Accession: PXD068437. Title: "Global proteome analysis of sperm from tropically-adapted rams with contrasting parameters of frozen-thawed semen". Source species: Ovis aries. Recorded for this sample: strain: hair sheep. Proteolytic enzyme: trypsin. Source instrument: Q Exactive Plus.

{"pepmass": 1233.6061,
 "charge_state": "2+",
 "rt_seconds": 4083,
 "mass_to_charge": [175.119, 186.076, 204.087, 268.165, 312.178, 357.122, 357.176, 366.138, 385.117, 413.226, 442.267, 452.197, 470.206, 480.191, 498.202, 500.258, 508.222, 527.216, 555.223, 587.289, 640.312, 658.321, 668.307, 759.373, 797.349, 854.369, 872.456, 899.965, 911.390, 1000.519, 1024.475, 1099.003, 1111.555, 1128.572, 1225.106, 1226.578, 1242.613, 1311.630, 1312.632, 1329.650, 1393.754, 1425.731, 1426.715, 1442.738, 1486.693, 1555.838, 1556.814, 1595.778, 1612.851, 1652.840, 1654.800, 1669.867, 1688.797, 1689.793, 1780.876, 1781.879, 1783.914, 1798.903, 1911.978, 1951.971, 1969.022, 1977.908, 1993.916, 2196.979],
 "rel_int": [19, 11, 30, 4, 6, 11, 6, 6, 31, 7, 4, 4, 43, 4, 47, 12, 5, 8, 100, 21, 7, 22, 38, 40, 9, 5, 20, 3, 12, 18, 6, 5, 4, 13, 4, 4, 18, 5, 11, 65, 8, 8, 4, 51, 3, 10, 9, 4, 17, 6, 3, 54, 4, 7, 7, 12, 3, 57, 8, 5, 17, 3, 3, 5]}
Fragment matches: y1+ +R = 175.119 | y2+ +H = 312.178 | y3+ +T = 413.226 | y4+ +S = 500.258 | y5+ +S = 587.289 | y6+ +A = 658.321 | y7+ +T = 759.373 | y8+ +I = 872.456 | y9+ +Q = 1000.519 | y10+ +Q = 1128.572 | y11+ +N = 1242.613 | y12+ +S = 1329.650 | y13+ +I = 1442.738 | y15+ +GI = 1612.851 | y16+ +G = 1669.867 | y17+ +E = 1798.903 | y17++ = 899.965 | y18+ +I = 1911.978 | y19+ +G = 1969.022 | b4+ = 385.117 | b5+ +L = 498.202 | b6+ +G = 555.223 | b7+ +I = 668.307 | b8+ +E = 797.349 | b9+ +G = 854.369 | b10+ +G = 911.390 | b11+ +I = 1024.475 | y6-H2O+ = 640.312 | y10-NH3+ = 1111.555 | y12-H2O+ = 1311.630 | y12-NH3+ = 1312.632 | y16-NH3+ = 1652.840 | y17-H2O+ = 1780.876 | y17-NH3+ = 1781.879 | y19-NH3+ = 1951.971 | b5-H2O+ = 480.191 | a4+ = 357.122 | a5+ = 470.206 | precursor-NH3++ = 1225.106 | int. GPL = 268.165 | int. GIEG = 357.176
Suggested sequence: C(+39.99)SGPLGIEGGIISNQQITASSTHR
Estimated probability: 70%
Other possibilities: other [30%]